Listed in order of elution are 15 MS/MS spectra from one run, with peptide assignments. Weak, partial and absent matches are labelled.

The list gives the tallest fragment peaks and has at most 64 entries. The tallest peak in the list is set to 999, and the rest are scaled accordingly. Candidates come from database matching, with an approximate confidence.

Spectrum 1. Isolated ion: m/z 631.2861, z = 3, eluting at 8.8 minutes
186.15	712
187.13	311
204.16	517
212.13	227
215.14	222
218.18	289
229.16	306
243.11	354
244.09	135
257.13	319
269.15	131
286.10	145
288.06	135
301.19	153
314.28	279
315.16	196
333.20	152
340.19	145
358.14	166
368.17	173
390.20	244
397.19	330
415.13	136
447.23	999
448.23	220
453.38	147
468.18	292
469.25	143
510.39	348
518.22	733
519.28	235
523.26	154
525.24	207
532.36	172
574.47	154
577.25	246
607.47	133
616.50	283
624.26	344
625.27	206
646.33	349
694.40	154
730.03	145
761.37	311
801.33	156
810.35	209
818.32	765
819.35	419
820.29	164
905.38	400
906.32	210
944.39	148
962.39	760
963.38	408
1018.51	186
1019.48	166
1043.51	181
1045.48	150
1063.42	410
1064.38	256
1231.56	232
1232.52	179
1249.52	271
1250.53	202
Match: GGAAGTAGVGETGSGDQAGGEGK selected as M+1
Reliability: 99%
Mods: none
What each peak is: y2 at 204.16; y3 at 333.20; y4 at 390.20; y5 at 447.23; y6 at 518.22; y7 at 646.33; y8 at 761.37; y9 at 818.32; y10 at 905.38; y10^2 at 453.38; y11 at 962.39; y12 at 1063.42; y12^2 at 532.36; y14 at 1249.52; b4 at 257.13; b5 at 314.28; b6 at 415.13; y9-NH3 at 801.33; y11-H2O at 944.39; y12-H2O^2 at 523.26; y14-H2O at 1231.56; y16-H2O^2 at 694.40; y17-H2O^2 at 730.03; b6-H2O at 397.19; b7-H2O at 468.18; b8-H2O at 525.24; b11-H2O at 810.35; a4 at 229.16; b3 or y2-H2O at 186.15; y12-H2O or a14 at 1045.48; y5+i at 448.23; y6+i at 519.28; y9+i at 819.35; y10+i at 906.32; y11+i at 963.38; y12+i at 1064.38; y14-H2O+i at 1232.52; y14+i at 1250.53

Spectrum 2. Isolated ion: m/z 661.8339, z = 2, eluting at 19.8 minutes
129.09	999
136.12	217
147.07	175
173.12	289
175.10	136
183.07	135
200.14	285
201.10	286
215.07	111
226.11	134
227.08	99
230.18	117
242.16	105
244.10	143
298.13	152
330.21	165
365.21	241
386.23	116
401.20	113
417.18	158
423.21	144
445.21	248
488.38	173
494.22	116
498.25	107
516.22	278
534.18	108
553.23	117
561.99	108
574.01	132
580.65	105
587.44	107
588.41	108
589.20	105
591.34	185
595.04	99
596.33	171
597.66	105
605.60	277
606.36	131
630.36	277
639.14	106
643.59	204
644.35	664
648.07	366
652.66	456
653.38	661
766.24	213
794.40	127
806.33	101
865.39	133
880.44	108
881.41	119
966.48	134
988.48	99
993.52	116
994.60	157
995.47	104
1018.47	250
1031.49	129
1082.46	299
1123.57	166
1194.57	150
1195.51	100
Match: unknown

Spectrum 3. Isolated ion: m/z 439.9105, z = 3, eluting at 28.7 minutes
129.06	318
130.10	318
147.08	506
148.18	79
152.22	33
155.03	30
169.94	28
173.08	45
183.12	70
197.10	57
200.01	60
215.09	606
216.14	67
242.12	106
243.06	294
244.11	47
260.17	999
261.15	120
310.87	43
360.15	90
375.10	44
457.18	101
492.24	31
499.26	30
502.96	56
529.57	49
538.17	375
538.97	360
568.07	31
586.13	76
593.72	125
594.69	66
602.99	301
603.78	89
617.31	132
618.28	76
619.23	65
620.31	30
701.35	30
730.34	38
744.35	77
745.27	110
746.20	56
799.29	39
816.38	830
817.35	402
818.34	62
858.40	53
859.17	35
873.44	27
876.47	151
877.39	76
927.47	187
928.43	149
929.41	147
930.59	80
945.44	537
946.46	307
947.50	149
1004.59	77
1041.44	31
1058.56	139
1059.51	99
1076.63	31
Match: none found

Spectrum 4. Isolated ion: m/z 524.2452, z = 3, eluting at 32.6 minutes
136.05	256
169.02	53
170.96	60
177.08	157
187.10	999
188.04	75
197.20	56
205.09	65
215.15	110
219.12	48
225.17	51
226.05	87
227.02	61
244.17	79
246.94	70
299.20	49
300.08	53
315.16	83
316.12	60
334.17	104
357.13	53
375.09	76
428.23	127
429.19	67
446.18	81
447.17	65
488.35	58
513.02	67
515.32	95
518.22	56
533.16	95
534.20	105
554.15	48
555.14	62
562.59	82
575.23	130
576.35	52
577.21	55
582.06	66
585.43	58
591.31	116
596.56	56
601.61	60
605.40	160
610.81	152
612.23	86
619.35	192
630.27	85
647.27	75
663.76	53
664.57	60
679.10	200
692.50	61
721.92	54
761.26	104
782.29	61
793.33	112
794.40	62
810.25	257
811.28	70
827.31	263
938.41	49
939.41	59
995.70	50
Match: KDMASNYKELGFQ(-17.03)G
Reliability: 75%
What each peak is: y2 at 187.10; y3 at 334.17; y7 at 761.26; y13^2 at 721.92; b2 at 244.17; b3 at 375.09; b4 at 446.18; b5 at 533.16; b6 at 647.27; b7 at 810.25; b8 at 938.41; b9^2 at 534.20; b11^2 at 619.35; y2-H2O at 169.02; b2-H2O at 226.05; b3-H2O at 357.13; b4-H2O at 428.23; b5-H2O at 515.32; b6-NH3 at 630.27; immonium Y at 136.05; b7+i at 811.28

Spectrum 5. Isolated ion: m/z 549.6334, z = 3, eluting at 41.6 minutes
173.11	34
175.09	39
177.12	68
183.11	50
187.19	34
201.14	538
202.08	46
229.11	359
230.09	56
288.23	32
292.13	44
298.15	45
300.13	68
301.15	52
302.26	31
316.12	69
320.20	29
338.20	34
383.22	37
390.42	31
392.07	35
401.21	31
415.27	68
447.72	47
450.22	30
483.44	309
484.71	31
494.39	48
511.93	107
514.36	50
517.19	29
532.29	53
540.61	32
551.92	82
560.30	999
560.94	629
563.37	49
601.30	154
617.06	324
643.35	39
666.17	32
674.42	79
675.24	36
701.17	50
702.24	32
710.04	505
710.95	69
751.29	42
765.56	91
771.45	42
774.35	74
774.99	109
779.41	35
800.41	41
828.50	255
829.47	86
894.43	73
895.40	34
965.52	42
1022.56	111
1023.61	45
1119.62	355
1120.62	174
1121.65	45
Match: VEADIPGHGQE(+14.02)VLIR
Reliability: 60%
Could also be: VEADIPGHGQEVLIR(+14.02) 10%
What each peak is for the leading candidate: y1 at 175.09; y2 at 288.23; y5 at 643.35; y6 at 771.45; y7 at 828.50; y8 at 965.52; y8^2 at 483.44; y9 at 1022.56; y9^2 at 511.93; y10 at 1119.62; y10^2 at 560.30; y11^2 at 617.06; y12^2 at 674.42; y13^2 at 710.04; y14^2 at 774.35; b2 at 229.11; b3 at 300.13; y3-H2O at 383.22; y14-H2O^2 at 765.56; a2 at 201.14; y7+i at 829.47; y9+i at 1023.61; y10+i at 1120.62

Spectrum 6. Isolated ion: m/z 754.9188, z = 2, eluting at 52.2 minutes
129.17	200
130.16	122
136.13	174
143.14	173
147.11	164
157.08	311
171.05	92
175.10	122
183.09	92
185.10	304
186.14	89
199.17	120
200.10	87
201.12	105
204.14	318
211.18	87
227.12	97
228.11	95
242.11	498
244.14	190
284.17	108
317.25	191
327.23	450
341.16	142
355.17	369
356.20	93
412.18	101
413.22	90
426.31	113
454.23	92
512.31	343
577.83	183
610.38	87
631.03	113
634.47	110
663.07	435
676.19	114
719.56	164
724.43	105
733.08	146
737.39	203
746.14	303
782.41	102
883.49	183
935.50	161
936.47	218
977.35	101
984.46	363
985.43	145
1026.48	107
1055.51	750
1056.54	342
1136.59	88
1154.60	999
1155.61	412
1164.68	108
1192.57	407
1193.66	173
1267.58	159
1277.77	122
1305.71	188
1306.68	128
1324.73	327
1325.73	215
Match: ALGIVATTGVGTEIGK and a sodium ion in place of a proton (+21.982 Da), position not fixed by the fragments
Reliability: 90%
What each peak is: y1 at 147.11; y2 at 204.14; y3 at 317.25; y8 at 782.41; y10 at 984.46; y11 at 1055.51; y12 at 1154.60; y12^2 at 577.83; y13 at 1267.58; y13^2 at 634.47; y14 at 1324.73; y14^2 at 663.07; y15^2 at 719.56; b2 at 185.10; b3 at 242.11; b4 at 355.17; b5 at 454.23; b13 at 1192.57; b14 at 1305.71; y1-H2O at 129.17; y12-H2O at 1136.59; a2 at 157.08; a4 at 327.23; a5 at 426.31; b10 or y9 at 883.49; prec-H2O^2 at 746.14; b4+i at 356.20; y10+i at 985.43; y11+i at 1056.54; y12+i at 1155.61; b13+i at 1193.66; y14+i at 1325.73

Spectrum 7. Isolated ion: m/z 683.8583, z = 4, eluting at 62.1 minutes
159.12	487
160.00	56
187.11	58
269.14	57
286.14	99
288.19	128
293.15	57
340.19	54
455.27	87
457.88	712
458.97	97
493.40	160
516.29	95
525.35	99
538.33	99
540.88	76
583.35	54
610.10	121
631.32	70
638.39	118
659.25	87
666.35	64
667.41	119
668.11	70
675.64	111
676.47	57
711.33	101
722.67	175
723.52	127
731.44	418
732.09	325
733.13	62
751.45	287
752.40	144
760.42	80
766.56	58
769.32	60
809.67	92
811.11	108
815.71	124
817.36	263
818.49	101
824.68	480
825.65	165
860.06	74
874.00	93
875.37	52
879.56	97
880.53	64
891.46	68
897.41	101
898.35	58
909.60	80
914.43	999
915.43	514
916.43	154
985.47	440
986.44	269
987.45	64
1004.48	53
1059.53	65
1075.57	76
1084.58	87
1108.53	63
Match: ERPAAIIKPLEDQWVAPGEDVELR selected as M+1
Reliability: 85%
Mods: none
What each peak is: y2 at 288.19; y4 at 516.29; y5 at 631.32; y6 at 760.42; y7 at 817.36; y8 at 914.43; y8^2 at 457.88; y9 at 985.47; y9^2 at 493.40; y10 at 1084.58; b2 at 286.14; b5 at 525.35; b6 at 638.39; b7 at 751.45; b8 at 879.56; b11^2 at 610.10; b12^2 at 667.41; b13^2 at 731.44; b14^2 at 824.68; b15^2 at 874.00; b16^2 at 909.60; b20^2 at 1108.53; y8-NH3 at 897.41; b2-NH3 at 269.14; b22^3 or b14-H2O^2 at 815.71; immonium W at 159.12; b7+i at 752.40; y7+i at 818.49; b8+i at 880.53; y8-NH3+i at 898.35; y8+i at 915.43

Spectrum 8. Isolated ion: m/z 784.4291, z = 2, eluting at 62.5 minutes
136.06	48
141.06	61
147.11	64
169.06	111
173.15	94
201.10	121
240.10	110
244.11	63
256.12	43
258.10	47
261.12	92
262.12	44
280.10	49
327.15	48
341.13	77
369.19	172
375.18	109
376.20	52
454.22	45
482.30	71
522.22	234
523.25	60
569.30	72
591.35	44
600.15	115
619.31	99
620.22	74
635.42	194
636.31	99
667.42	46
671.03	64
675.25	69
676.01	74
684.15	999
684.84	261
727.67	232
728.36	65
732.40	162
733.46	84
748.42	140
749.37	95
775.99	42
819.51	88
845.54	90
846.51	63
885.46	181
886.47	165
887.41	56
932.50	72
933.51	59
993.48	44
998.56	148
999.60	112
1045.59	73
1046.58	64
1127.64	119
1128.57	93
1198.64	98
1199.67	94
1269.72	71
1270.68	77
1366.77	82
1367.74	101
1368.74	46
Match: LSPAAELHLIFNN(+0.98)K
Reliability: 45%
Could also be: LSPAAELHLIFNNK selected as M+1 20%; LSPAAELHLIFN(+0.98)NK 20%
What each peak is for the leading candidate: y1 at 147.11; y2 at 262.12; y3 at 376.20; y5 at 636.31; y6 at 749.37; y7 at 886.47; y8 at 999.60; y9 at 1128.57; y10 at 1199.67; y11 at 1270.68; y12 at 1367.74; y12^2 at 684.15; b2 at 201.10; b4 at 369.19; b6 at 569.30; b8 at 819.51; b9 at 932.50; b10 at 1045.59; y2-H2O at 244.11; y5-NH3 at 619.31; y6-NH3 at 732.40; y10-H2O^2 at 591.35; b3-H2O at 280.10; a2 at 173.15; a4 at 341.13; y6-NH3+i at 733.46; y7+i at 887.41; y12+i at 1368.74

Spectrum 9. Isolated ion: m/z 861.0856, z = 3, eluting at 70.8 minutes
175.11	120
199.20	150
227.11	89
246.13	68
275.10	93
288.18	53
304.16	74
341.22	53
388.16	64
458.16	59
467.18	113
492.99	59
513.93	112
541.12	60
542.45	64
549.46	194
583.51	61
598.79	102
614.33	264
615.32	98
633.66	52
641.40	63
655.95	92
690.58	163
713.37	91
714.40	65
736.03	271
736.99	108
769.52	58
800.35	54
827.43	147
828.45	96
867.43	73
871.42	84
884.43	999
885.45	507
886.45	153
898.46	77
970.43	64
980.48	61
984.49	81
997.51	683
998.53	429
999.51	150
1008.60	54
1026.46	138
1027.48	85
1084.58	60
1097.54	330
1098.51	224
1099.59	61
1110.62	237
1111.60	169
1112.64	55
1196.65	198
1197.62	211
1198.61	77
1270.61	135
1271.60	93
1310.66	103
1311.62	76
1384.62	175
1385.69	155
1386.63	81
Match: LINYHQEQAVN(+0.98)C(+57.02)LLGNVFYER
Reliability: 40%
Could also be: LINYHQEQAVNC(+57.02)LLGN(+0.98)VFYER 25%; LINYHQEQAVNC(+57.02)LLGNVFYER selected as M+1 20%
What each peak is for the leading candidate: y1 at 175.11; y2 at 304.16; y3 at 467.18; y4 at 614.33; y5 at 713.37; y6 at 827.43; y7 at 884.43; y8 at 997.51; y9 at 1110.62; y10 at 1270.61; b2 at 227.11; b3 at 341.22; b5 at 641.40; b7 at 898.46; b8 at 1026.46; b8^2 at 513.93; b9 at 1097.54; b9^2 at 549.46; b10 at 1196.65; b10^2 at 598.79; b17^2 at 984.49; y7-NH3 at 867.43; y8-NH3 at 980.48; b8-H2O at 1008.60; a2 at 199.20; y4+i at 615.32; y6+i at 828.45; y7+i at 885.45; y8+i at 998.53; b8+i at 1027.48; b9+i at 1098.51; y9+i at 1111.60; y10+i at 1271.60

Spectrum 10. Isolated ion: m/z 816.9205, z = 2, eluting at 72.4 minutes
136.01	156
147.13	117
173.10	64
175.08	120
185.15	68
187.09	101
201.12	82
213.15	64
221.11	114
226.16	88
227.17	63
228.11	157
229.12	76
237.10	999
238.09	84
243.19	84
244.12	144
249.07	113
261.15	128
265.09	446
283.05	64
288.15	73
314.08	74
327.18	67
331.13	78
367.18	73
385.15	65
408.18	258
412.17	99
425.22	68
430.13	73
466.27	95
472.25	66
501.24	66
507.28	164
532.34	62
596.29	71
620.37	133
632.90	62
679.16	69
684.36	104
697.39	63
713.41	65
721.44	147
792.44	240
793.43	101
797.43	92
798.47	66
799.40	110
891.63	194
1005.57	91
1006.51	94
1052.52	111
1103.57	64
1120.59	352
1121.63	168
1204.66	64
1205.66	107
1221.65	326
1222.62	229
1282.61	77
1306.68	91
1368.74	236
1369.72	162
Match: TYFTNN(+0.98)VATLVFNK
Reliability: 70%
Could also be: TYFTN(+0.98)NVATLVFNK 25%
What each peak is for the leading candidate: y1 at 147.13; y2 at 261.15; y3 at 408.18; y4 at 507.28; y5 at 620.37; y6 at 721.44; y7 at 792.44; y8 at 891.63; y9 at 1006.51; y10 at 1120.59; y11 at 1221.65; y12 at 1368.74; b2 at 265.09; b3 at 412.17; y2-H2O at 243.19; y2-NH3 at 244.12; y10-NH3 at 1103.57; y11-NH3 at 1204.66; a2 at 237.10; immonium Y at 136.01; y7+i at 793.43; y10+i at 1121.63; y11+i at 1222.62; y12+i at 1369.72

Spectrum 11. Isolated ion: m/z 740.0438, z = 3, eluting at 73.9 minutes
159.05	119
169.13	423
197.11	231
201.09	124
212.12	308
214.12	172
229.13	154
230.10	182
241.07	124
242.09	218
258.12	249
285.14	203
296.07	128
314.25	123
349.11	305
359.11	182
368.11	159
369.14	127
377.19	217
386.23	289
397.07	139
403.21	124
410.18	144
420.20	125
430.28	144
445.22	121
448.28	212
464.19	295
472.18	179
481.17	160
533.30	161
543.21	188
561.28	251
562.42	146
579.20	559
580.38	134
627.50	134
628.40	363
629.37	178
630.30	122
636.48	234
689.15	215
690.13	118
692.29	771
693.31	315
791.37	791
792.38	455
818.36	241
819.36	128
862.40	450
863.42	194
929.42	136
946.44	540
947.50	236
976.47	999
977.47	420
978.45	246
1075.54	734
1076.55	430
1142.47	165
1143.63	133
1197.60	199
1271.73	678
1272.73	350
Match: ASAFALQ(+0.98)EQPVVNAVIDDTTK
Reliability: 60%
Could also be: ASAFALQEQ(+0.98)PVVNAVIDDTTK 20%; ASAFALQEQPVVN(+0.98)AVIDDTTK 10%
What each peak is for the leading candidate: y3 at 349.11; y4 at 464.19; y5 at 579.20; y6 at 692.29; y7 at 791.37; y8 at 862.40; y9 at 976.47; y10 at 1075.54; y12 at 1271.73; y12^2 at 636.48; b2 at 159.05; b3 at 230.10; b4 at 377.19; b5 at 448.28; b6 at 561.28; y12-H2O^2 at 627.50; b3-H2O at 212.12; b4-H2O at 359.11; b6-H2O at 543.21; b9-H2O at 929.42; a5 at 420.20; a6 at 533.30; y5+i at 580.38; y6+i at 693.31; y7+i at 792.38; y8+i at 863.42; y9+i at 977.47; y10+i at 1076.55; y12+i at 1272.73

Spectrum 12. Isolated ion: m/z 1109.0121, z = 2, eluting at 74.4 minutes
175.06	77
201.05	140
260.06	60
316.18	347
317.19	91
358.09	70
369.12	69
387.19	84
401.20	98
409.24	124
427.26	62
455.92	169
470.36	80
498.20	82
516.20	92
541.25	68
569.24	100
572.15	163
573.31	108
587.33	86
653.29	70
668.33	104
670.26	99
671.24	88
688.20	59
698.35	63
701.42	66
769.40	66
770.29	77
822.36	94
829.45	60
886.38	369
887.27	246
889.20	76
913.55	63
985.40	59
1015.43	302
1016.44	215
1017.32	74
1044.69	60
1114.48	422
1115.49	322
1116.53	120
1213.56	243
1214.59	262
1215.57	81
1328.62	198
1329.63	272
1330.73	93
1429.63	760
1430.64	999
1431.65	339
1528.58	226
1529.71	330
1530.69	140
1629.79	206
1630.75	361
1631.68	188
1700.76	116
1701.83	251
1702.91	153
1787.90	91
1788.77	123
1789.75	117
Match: AEDLSATVTDVVEGQEYSFR selected as M+1
Reliability: 40%
Could also be: AEDLSATVTDVVEGQ(+0.98)EYSFR 25%
What each peak is for the leading candidate: y1 at 175.06; y3 at 409.24; y4 at 572.15; y5 at 701.42; y6 at 829.45; y7 at 886.38; y8 at 1015.43; y9 at 1114.48; y10 at 1213.56; y11 at 1328.62; y12 at 1429.63; y13 at 1528.58; y14 at 1629.79; y15 at 1700.76; y16 at 1787.90; b2 at 201.05; b3 at 316.18; b5 at 516.20; b6 at 587.33; b7 at 688.20; b5-H2O at 498.20; b6-H2O at 569.24; b7-H2O at 670.26; b8-H2O at 769.40; b8-NH3 at 770.29; b10-H2O at 985.40; a4 at 401.20; y7+i at 887.27; y8+i at 1016.44; y9+i at 1115.49; y16+i at 1788.77

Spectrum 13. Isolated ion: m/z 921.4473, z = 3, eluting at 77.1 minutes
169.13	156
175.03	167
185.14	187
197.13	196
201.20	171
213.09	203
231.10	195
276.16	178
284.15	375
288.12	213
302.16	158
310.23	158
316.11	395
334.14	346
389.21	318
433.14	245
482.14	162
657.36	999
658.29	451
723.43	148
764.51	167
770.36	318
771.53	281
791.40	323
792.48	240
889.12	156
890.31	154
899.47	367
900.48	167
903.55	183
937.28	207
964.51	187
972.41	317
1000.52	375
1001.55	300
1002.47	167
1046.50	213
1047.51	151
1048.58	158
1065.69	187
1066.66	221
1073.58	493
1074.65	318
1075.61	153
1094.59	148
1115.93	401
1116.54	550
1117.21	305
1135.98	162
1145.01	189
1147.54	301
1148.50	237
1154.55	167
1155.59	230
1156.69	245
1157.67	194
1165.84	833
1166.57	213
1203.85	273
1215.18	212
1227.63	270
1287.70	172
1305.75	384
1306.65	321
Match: DSMVVTWARPVDDGGTE(-18.01)IEGYILEK
Reliability: 10%
Could also be: DSMVVTWARPVDD(-18.01)GGTEIEGYILEK 10%; DSMVVTWARPVD(-18.01)DGGTEIEGYILEK 10%; DSMVVTWARPVDDGGT(-18.01)EIEGYILEK 5%
What each peak is for the leading candidate: y2 at 276.16; y3 at 389.21; y8 at 964.51; y17^2 at 937.28; y18^2 at 972.41; y19^2 at 1065.69; y20^2 at 1116.54; y21^2 at 1165.84; y22^2 at 1215.18; b3 at 334.14; b4 at 433.14; b9 at 1046.50; y21-H2O^2 at 1156.69; b2-H2O at 185.14; b3-H2O at 316.11; a2 at 175.03; b9+i at 1047.51

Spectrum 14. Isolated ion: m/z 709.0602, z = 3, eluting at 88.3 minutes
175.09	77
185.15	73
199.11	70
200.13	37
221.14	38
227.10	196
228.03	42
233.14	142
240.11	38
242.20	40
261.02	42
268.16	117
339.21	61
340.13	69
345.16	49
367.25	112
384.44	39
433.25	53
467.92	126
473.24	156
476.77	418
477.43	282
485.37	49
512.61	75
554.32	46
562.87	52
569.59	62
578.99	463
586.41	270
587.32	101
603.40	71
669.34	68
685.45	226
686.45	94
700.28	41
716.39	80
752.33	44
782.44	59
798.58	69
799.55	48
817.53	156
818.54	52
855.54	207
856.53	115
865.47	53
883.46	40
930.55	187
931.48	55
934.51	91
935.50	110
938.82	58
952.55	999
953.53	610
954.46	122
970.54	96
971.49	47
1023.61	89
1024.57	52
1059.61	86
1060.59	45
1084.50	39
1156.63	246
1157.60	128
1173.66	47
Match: not identified

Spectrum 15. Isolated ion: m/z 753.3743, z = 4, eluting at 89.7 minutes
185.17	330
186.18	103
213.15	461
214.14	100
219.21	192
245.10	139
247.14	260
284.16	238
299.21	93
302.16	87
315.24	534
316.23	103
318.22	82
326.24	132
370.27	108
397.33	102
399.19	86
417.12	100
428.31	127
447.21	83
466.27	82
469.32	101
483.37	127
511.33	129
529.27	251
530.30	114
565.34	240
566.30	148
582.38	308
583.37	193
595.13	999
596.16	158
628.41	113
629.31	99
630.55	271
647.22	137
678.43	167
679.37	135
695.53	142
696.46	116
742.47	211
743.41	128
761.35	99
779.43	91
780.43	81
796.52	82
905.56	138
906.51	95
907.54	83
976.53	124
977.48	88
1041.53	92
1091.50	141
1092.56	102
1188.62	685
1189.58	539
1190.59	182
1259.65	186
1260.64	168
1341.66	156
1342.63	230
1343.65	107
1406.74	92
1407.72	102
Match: LVIAN(+0.98)ALTEDEGDYVFAPDAYNVTLPAK
Reliability: 80%
Could also be: LVIANALTEDEGDYVFAPDAYN(+0.98)VTLPAK 5%
What each peak is for the leading candidate: y3 at 315.24; y4 at 428.31; y5 at 529.27; y6 at 628.41; y7 at 742.47; y8 at 905.56; y9 at 976.53; y10 at 1091.50; y11 at 1188.62; y11^2 at 595.13; y12 at 1259.65; y12^2 at 630.55; y13 at 1406.74; b2 at 213.15; b3 at 326.24; b4 at 397.33; b10 at 1041.53; b13 at 1342.63; y5-H2O at 511.33; b6-H2O at 565.34; b7-H2O at 678.43; b8-H2O at 779.43; a2 at 185.17; y5+i at 530.30; y7+i at 743.41; y8+i at 906.51; y9+i at 977.48; y10+i at 1092.56; y11+i at 1189.58; y12+i at 1260.64; b13+i at 1343.65

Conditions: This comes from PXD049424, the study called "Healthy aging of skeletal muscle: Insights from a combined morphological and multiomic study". Species: Homo sapiens. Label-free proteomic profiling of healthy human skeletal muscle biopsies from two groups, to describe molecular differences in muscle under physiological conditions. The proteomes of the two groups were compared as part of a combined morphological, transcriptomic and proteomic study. Conditions of this sample: material: skeletal muscle biopsy; clinical group: healthy (no neuromuscular disorder); extract: whole tissue protein lysate, tryptic digest. Cleavage enzyme: trypsin. Spectra were recorded on Orbitrap Fusion Lumos using HCD fragmentation. Low-resolution MS/MS; allow 0.5 m/z on fragment masses.